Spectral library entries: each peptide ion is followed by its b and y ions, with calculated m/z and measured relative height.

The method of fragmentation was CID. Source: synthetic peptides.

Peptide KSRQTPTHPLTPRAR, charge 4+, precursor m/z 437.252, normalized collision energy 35
<peaks>
134.757; 1 y3+++
167.108; 1 y4+++
167.436; 1 b4+++
175.119; 1 y1+
186.621; 1 b3++
201.119; 1 b5+++
216.134; 1 b2+
233.470; 1 b6+++
238.485; 1 y6+++
246.156; 1 y2+
250.159; 1 y4++
250.651; 1 b4++
267.152; 1 b7+++
270.836; 3 y7+++
300.682; 2 y5++
301.174; 2 b5++
316.523; 7 y8+++
345.189; 1 b9+++
349.701; 1 b6++
350.205; 1 y9+++
357.224; 1 y6++
372.235; 1 b3+
382.556; 7 y10+++
382.884; 7 b10+++
400.225; 2 b7++
402.257; 1 y3+
405.751; 100 y7++
416.239; 2 y11+++
416.567; 2 b11+++
458.925; 1 y12+++
468.754; 19 b8++
474.280; 11 y8++
499.310; 2 y4+
500.294; 1 b4+
510.959; 2 y13+++
517.281; 1 b9++
524.630; 3 b14+++
524.804; 3 y9++
539.969; 35 y14+++
573.331; 7 y10++
573.823; 8 b10++
600.358; 2 y5+
601.342; 1 b5+
623.854; 1 y11++
624.346; 1 b11++
687.884; 1 y12++
698.394; 1 b6+
713.442; 1 y6+
786.442; 1 b14++
799.442; 1 b7+
809.450; 1 y14++
810.494; 1 y7+
936.501; 1 b8+
947.553; 1 y8+
1145.654; 1 y10+
</peaks>

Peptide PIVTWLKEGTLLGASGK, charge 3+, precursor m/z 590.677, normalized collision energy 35
<peaks>
204.134; 1 y2+
210.116; 1 y5++
211.144; 9 b2+
266.658; 1 y6++
291.166; 2 y3+
310.213; 5 b3+
323.200; 1 y7++
362.203; 1 y4+
402.235; 1 y9++
411.260; 3 b4+
419.225; 15 y5+
484.284; 3 b8++
512.795; 2 b9++
530.803; 5 y11++
532.309; 11 y6+
563.319; 2 b10++
597.340; 2 b5+
619.861; 2 b11++
645.393; 4 y7+
676.403; 4 b12++
680.385; 13 y13++
710.424; 9 b6+
730.909; 32 y14++
740.432; 1 b14++
746.441; 3 y8+
780.443; 100 y15++
783.948; 1 b15++
803.462; 7 y9+
812.459; 1 b16++
836.985; 12 y16++
838.519; 2 b7+
932.505; 8 y10+
967.561; 1 b8+
1024.583; 1 b9+
1060.600; 1 y11+
1125.630; 1 b10+
1173.684; 1 y12+
1238.714; 1 b11+
1351.798; 1 b12+
1359.763; 1 y13+
1479.857; 1 b14+
</peaks>

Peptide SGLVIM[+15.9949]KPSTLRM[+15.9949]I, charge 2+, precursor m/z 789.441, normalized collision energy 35
<peaks>
258.145; 7 b3+
357.213; 11 b4+
373.217; 5 b7++
417.231; 1 y7++
435.238; 8 y3+
470.297; 23 b5+
548.323; 9 y4+
611.338; 22 y10++
617.333; 20 b6+
649.370; 4 y5+
650.376; 5 b12++
660.873; 10 y11++
717.415; 8 y12++
723.894; 21 b13++
736.402; 23 y6+
745.428; 42 b7+
833.455; 100 y7+
842.480; 3 b8+
961.550; 31 y8+
1108.585; 28 y9+
1143.644; 7 b11+
1221.669; 10 y10+
1299.745; 1 b12+
1320.738; 2 y11+
</peaks>

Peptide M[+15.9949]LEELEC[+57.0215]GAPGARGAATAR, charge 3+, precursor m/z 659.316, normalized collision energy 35
<peaks>
245.143; 1 y5++
246.156; 1 y2+
261.127; 11 b2+
273.653; 1 y6++
347.204; 1 y3+
351.704; 1 y7++
387.222; 1 y8++
390.169; 11 b3+
415.733; 1 y9++
418.241; 1 y4+
464.260; 67 y10++
489.278; 1 y5+
499.778; 9 y11++
519.212; 9 b4+
528.289; 28 y12++
546.299; 2 y6+
608.304; 28 y13++
632.296; 16 b5+
672.826; 65 y14++
702.401; 1 y7+
715.824; 1 b13++
729.368; 46 y15++
744.334; 1 b14++
761.339; 6 b6+
773.438; 1 y8+
779.853; 1 b15++
793.889; 66 y16++
830.459; 1 y9+
858.410; 100 y17++
865.895; 1 b17++
901.414; 1 b18++
914.952; 7 y18++
921.369; 5 b7+
978.391; 2 b8+
1049.428; 11 b9+
1203.502; 1 b11+
1274.539; 1 b12+
</peaks>

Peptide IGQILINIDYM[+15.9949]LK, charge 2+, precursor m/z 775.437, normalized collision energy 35
<peaks>
260.197; 2 y2+
299.171; 19 b3+
407.232; 7 y3+
412.255; 17 b4+
513.270; 1 y8++
525.340; 37 b5+
570.296; 20 y4+
626.354; 1 y10++
638.424; 35 b6+
685.323; 40 y5+
690.384; 8 y11++
718.895; 3 y12++
752.466; 13 b7+
798.407; 23 y6+
865.551; 16 b8+
912.450; 100 y7+
980.578; 12 b9+
1025.534; 90 y8+
1138.618; 60 y9+
1143.641; 7 b10+
1251.702; 18 y10+
1290.676; 6 b11+
1379.760; 1 y11+
1403.760; 7 b12+
1436.782; 1 y12+
</peaks>

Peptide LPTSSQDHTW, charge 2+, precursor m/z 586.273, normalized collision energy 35
<peaks>
205.097; 4 y1+
211.144; 5 b2+
306.145; 12 y2+
312.192; 4 b3+
387.164; 1 y6++
399.224; 2 b4+
430.680; 1 y7++
433.704; 4 b8++
443.204; 3 y3+
481.204; 8 y8++
484.228; 38 b9++
486.256; 2 b5+
529.731; 100 y9++
558.231; 4 y4+
614.314; 1 b6+
686.289; 3 y5+
729.341; 5 b7+
773.321; 12 y6+
860.353; 16 y7+
866.400; 19 b8+
961.401; 29 y8+
967.448; 5 b9+
1058.454; 6 y9+
</peaks>

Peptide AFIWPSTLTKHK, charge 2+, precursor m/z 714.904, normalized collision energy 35
<peaks>
219.113; 7 b2+
284.172; 4 y2+
332.197; 17 b3+
364.227; 1 y6++
407.743; 1 y7++
412.267; 1 y3+
456.269; 6 y8++
513.314; 4 y4+
518.276; 20 b4+
549.309; 29 y9++
573.321; 1 b10++
605.851; 16 y10++
615.329; 2 b5+
626.398; 6 y5+
641.851; 2 b11++
679.385; 5 y11++
702.361; 1 b6+
727.446; 2 y6+
803.409; 1 b7+
814.478; 7 y7+
911.531; 100 y8+
916.493; 2 b8+
1017.540; 2 b9+
1097.610; 18 y9+
1145.635; 4 b10+
1210.694; 3 y10+
1282.694; 1 b11+
</peaks>

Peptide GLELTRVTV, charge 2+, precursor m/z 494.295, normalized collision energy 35
<peaks>
171.113; 10 b2+
219.134; 34 y2+
300.155; 14 b3+
318.202; 6 y3+
335.698; 1 b6++
344.721; 1 y6++
385.232; 5 b7++
409.243; 16 y7++
413.239; 19 b4+
435.756; 100 b8++
465.785; 2 y8++
474.303; 19 y4+
514.287; 10 b5+
575.351; 32 y5+
670.388; 14 b6+
688.435; 28 y6+
769.457; 62 b7+
817.478; 17 y7+
870.504; 26 b8+
</peaks>

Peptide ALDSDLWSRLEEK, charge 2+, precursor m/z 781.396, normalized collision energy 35
<peaks>
276.155; 15 y2+
300.155; 11 b3+
381.211; 1 y6++
387.187; 13 b4+
405.198; 3 y3+
474.251; 3 y7++
502.214; 17 b5+
518.282; 10 y4+
522.759; 2 b9++
530.793; 16 y8++
579.301; 2 b10++
588.306; 5 y9++
615.298; 12 b6+
631.822; 100 y10++
674.383; 16 y5+
689.336; 45 y11++
708.344; 3 b12++
745.878; 12 y12++
761.415; 49 y6+
801.378; 12 b7+
888.410; 3 b8+
947.495; 61 y7+
1044.511; 20 b9+
1060.579; 49 y8+
1157.595; 19 b10+
1175.605; 10 y9+
1262.638; 9 y10+
1286.638; 80 b11+
1377.664; 12 y11+
1415.680; 34 b12+
1490.749; 1 y12+
</peaks>

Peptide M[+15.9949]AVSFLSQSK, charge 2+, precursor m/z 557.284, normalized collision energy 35
<peaks>
219.080; 18 b2+
234.145; 4 y2+
318.148; 38 b3+
355.198; 1 y6++
362.203; 5 y3+
398.714; 1 y7++
405.180; 5 b4+
448.248; 1 y8++
449.235; 21 y4+
552.249; 1 b5+
562.320; 5 y5+
665.333; 8 b6+
709.388; 18 y6+
752.365; 3 b7+
796.420; 100 y7+
880.423; 3 b8+
895.488; 35 y8+
966.525; 3 y9+
967.455; 3 b9+
</peaks>

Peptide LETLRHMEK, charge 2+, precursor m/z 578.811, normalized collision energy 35
<peaks>
243.134; 13 b2+
276.155; 10 y2+
344.182; 6 b3+
375.716; 3 b6++
407.196; 18 y3+
407.224; 18 y6++
441.237; 13 b7++
457.747; 85 y7++
505.758; 100 b8++
522.269; 16 y8++
544.255; 15 y4+
613.367; 24 b5+
700.356; 14 y5+
750.426; 36 b6+
813.440; 10 y6+
881.466; 45 b7+
914.488; 32 y7+
1010.509; 63 b8+
1043.530; 2 y8+
</peaks>

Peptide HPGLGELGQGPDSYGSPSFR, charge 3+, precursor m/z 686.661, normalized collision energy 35
<peaks>
235.119; 5 b2+
253.640; 3 y4++
292.140; 1 b3+
297.156; 1 y5++
322.187; 1 y2+
325.666; 1 y6++
352.690; 1 b7++
381.201; 2 b8++
405.224; 1 b4+
407.198; 2 y7++
409.219; 2 y3+
445.230; 6 b9++
450.714; 1 y8++
462.246; 1 b5+
473.741; 11 b10++
506.272; 48 y4+
508.228; 3 y9++
522.267; 1 b11++
556.754; 29 y10++
579.781; 10 b12++
585.265; 43 y11++
591.289; 6 b6+
593.304; 18 y5+
623.297; 33 b13++
649.294; 6 y12++
650.326; 100 y6+
677.805; 8 y13++
704.828; 83 b14++
733.339; 25 b15++
734.347; 14 y14++
761.394; 5 b8+
776.855; 53 b16++
813.389; 21 y7+
825.381; 1 b17++
827.379; 2 y16++
868.897; 2 b18++
889.453; 27 b9+
900.421; 8 y8+
912.432; 10 y18++
942.432; 3 b19++
946.474; 20 b10+
960.958; 1 y19++
1015.448; 2 y9+
1112.501; 7 y10+
1158.554; 2 b12+
1169.522; 6 y11+
1245.586; 1 b13+
1297.581; 1 y12+
1354.602; 1 y13+
1408.649; 1 b14+
1465.671; 1 b15+
1467.686; 1 y14+
1552.703; 1 b16+
1596.729; 1 y15+
1649.755; 1 b17+
</peaks>